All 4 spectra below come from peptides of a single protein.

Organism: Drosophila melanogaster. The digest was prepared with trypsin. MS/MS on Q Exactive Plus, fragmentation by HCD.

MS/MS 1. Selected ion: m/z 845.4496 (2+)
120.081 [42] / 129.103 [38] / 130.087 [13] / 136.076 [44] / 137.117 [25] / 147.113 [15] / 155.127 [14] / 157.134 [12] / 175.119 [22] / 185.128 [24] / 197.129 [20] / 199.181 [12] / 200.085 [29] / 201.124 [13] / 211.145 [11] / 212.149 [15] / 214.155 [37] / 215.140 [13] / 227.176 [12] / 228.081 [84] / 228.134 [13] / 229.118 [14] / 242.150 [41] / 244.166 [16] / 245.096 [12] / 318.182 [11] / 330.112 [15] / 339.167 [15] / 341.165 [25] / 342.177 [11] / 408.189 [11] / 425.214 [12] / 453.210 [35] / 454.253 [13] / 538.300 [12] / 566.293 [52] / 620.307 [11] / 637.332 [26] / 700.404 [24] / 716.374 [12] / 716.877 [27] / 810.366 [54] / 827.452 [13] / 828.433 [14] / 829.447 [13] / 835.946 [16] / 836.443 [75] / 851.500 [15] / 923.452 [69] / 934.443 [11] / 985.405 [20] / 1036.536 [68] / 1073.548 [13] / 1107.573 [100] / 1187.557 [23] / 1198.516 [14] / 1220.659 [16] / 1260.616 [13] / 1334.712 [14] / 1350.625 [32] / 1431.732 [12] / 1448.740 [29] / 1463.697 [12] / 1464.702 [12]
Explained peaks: 155.13 -> y1, 212.15 -> y2, 454.25 -> y4, 810.37 -> y6, 923.45 -> y7, 1036.54 -> y8, 1107.57 -> y9, 1220.66 -> y10, 1334.71 -> y11, 1448.74 -> y12, 242.15 -> b2, 137.12 -> y1-H2O, 339.17 -> b3-NH3, 453.21 -> b4-NH3, 566.29 -> b5-NH3, 637.33 -> b6-NH3, 214.16 -> a2, 836.44 -> p-H2O++, 157.13 -> LA-CO internal, 185.13 -> LA internal, 199.18 -> LL-CO internal, 227.18 -> LL internal, 228.13 -> LN internal, 342.18 -> LNN internal
Likeliest peptide: QLNNLALLC(nem)QNQGK(+8)
Reliability: very high, 99%

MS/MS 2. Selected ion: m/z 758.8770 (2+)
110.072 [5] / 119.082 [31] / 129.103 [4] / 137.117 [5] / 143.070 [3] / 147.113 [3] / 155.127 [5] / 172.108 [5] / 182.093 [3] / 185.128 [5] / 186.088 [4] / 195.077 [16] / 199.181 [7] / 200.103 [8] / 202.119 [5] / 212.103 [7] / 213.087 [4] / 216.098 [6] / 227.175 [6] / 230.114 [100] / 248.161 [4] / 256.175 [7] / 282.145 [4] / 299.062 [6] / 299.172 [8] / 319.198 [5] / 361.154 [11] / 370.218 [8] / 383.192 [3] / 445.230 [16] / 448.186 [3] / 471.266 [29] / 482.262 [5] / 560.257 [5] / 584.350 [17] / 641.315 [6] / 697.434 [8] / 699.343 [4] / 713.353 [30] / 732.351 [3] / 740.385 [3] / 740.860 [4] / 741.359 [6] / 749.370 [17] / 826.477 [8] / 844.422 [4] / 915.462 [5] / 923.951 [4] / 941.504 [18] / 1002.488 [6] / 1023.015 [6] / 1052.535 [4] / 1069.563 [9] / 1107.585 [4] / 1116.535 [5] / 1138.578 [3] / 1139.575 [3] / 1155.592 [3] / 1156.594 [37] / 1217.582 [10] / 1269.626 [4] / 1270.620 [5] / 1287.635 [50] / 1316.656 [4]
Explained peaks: 155.13 -> y1, 256.18 -> y2, 370.22 -> y3, 471.27 -> y4, 584.35 -> y5, 697.43 -> y6, 826.48 -> y7, 941.50 -> y8, 1069.56 -> y9, 1156.59 -> y10, 1287.64 -> y11, 230.11 -> b2, 361.15 -> b3, 448.19 -> b4, 137.12 -> y1-H2O, 1052.54 -> y9-NH3, 1138.58 -> y10-H2O, 1139.58 -> y10-NH3, 1269.63 -> y11-H2O, 1270.62 -> y11-NH3, 699.34 -> y12-H2O++, 212.10 -> b2-H2O, 213.09 -> b2-NH3, 202.12 -> a2, 199.18 -> II-CO internal, 216.10 -> SQ internal, 227.18 -> II internal
Likeliest peptide: TQMSQDEIITNTK(+8)
Reliability: very high, 99%

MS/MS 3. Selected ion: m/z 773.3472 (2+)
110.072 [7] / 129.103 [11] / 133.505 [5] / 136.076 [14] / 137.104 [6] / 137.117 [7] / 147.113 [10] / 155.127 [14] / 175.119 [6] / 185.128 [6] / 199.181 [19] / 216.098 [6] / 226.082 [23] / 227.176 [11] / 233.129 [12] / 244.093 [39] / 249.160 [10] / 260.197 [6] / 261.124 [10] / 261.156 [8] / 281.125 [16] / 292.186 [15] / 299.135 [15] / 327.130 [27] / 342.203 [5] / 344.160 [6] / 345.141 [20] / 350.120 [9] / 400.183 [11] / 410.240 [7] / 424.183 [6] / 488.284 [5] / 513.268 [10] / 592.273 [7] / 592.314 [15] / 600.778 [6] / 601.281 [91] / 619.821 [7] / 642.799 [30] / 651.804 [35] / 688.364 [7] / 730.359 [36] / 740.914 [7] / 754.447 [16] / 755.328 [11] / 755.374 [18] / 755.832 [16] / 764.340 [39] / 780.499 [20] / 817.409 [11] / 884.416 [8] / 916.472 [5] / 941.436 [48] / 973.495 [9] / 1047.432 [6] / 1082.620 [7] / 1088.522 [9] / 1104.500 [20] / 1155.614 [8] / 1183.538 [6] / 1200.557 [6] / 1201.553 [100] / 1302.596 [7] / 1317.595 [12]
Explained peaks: 155.13 -> y1, 292.19 -> y2, 592.31 -> y5, 755.37 -> y6, 884.42 -> y7, 941.44 -> y8, 1104.50 -> y9, 1201.55 -> y10, 601.28 -> y10++, 1302.60 -> y11, 651.80 -> y11++, 244.09 -> b2, 345.14 -> b3, 137.12 -> y1-H2O, 1183.54 -> y10-H2O, 592.27 -> y10-H2O++, 642.80 -> y11-H2O++, 226.08 -> b2-H2O, 327.13 -> b3-H2O, 424.18 -> b4-H2O, 216.10 -> a2, 764.34 -> p-H2O++, 233.13 -> PY-CO internal, 261.12 -> PY internal, 110.07 -> immonium H, 136.08 -> immonium Y
Likeliest peptide: ENTPYGEYGGWHK(+8)
Reliability: very high, 99%

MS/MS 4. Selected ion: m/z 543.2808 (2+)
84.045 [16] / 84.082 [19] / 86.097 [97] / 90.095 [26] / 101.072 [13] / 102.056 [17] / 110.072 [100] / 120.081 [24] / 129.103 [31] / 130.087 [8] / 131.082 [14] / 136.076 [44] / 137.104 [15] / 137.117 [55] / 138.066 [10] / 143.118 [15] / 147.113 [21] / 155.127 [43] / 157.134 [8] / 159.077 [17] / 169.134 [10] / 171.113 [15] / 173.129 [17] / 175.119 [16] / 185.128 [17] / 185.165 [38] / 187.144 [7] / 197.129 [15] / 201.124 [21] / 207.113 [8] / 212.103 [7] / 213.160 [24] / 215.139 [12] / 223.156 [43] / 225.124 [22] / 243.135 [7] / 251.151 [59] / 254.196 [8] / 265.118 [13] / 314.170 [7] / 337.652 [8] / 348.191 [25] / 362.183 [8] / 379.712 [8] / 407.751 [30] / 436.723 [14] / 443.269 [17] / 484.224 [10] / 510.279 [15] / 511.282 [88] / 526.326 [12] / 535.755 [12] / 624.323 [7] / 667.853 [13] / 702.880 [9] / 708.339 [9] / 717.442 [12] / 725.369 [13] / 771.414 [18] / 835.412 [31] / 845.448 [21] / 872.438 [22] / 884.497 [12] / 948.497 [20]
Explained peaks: 155.13 -> y1, 254.20 -> y2, 835.41 -> y7, 948.50 -> y8, 251.15 -> b2, 337.65 -> b5++, 137.12 -> y1-H2O, 771.41 -> y7-CH4SO, 884.50 -> y8-CH4SO, 362.18 -> b3-H2O, 223.16 -> a2, 511.28 -> p-CH4SO++, 84.05 -> immonium E-H2O, 86.10 -> immonium L/I, 102.06 -> immonium E, 110.07 -> immonium H, 120.08 -> immonium F
Likeliest peptide: HLEFM(ox)ASVK(+8)
Reliability: very high, 99%

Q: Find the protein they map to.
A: Kinesin light chain (Klc, P46824).

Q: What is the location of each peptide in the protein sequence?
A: TQMSQDEIITNTK (2-14), HLEFMASVK (122-130), QLNNLALLCQNQGK (314-327), ENTPYGEYGGWHK (415-427).

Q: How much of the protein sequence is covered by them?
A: 10% coverage, from 49 of 508 residues.